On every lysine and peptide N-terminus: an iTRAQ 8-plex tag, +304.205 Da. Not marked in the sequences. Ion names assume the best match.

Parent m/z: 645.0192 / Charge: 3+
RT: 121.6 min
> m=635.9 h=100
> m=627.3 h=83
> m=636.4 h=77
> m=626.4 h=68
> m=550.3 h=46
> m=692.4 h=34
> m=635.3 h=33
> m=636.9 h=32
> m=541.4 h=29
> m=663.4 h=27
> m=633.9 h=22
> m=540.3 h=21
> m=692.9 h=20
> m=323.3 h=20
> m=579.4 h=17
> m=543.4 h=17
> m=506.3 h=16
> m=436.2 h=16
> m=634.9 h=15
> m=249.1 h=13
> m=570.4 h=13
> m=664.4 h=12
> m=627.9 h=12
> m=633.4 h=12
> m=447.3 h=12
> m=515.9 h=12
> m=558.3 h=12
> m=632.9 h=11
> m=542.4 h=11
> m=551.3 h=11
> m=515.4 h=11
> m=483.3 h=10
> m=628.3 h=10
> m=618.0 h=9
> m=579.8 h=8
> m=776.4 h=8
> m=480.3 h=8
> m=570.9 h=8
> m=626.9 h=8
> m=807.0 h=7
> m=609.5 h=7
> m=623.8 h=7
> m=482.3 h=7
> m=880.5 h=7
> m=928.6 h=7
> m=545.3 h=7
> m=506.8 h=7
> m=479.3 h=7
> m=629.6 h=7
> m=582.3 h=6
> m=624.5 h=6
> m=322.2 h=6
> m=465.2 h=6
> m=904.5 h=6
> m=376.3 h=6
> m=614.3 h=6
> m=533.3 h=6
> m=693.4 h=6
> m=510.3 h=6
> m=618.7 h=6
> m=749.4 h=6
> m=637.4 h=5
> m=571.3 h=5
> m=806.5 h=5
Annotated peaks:
m/z 635.9: b10²⁺
m/z 550.3: y4
m/z 692.4: b11²⁺
m/z 663.4: y5
m/z 579.4: b9²⁺
m/z 506.3: b8-H2O²⁺
m/z 436.2: y3
m/z 570.4: b9-H2O²⁺
m/z 664.4: y5 M+1
m/z 447.3: b2
m/z 551.3: y4 M+1
m/z 515.4: b8²⁺
m/z 776.4: y6
m/z 928.6: b7
m/z 322.2: y2
m/z 904.5: y7
m/z 376.3: b1
m/z 533.3: y4-NH3
m/z 806.5: b13²⁺
Top candidate: AAPGVDLTQLLNNM[Oxidation]R
Confidence: probable, 90%
Modified residues: oxidation on M14
Formula: C75[13C]7H141N24[15N]O26S
Monoisotopic mass: 1932.0406 Da
Share of listed intensity explained: 34%
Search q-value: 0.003
Precursor neutral mass: 1932.036 Da
Specificity: one end was not made by the enzyme

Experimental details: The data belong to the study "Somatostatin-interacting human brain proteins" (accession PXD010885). Sampled organism(s): Homo sapiens. Streptavidin bead capture with biotinylated SST baits, acidic elution, TCEP reduction, 4-vinylpyridine alkylation, trypsin digestion, iTRAQ 8-plex labelling, pooled; C18 or high pH fractionation; nanoLC C18 on Orbitrap Fusion, SPS-MS3 (CID MS2, HCD MS3). Sample conditions: material: brain frontal lobe extract; clinical group: non-dementia postmortem; extract: streptavidin affinity capture eluate with biotinylated somatostatin peptide baits; mixed baits: SST28, SST14, SST14Δ7–10 control. Protein digestion was performed with trypsin. Instrument: Orbitrap Fusion ETD (fragmentation by CID). Fragment tolerance: 0.5 m/z.